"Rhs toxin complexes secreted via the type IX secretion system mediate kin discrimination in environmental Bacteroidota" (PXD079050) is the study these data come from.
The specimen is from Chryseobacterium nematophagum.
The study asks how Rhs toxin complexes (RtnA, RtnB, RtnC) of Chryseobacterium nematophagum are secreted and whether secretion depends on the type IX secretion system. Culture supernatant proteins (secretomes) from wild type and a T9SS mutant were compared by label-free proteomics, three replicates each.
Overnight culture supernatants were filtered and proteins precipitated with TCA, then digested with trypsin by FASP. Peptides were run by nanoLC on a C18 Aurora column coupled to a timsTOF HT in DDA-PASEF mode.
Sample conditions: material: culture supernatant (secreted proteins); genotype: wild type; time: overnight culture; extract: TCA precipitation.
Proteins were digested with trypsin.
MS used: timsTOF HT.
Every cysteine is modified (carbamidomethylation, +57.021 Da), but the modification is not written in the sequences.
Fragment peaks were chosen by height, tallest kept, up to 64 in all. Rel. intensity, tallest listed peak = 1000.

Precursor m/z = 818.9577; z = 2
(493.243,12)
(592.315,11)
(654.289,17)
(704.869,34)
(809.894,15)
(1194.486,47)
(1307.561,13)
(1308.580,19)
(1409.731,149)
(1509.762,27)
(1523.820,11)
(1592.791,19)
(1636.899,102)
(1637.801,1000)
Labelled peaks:
| m/z | ion |
|---|---|
| 493.243 | y4 |
| 592.315 | y5 |
| 1523.820 | y13 |
| 1636.899 | prec |
Call: LIKDTDFVIVTMNK (uncertain)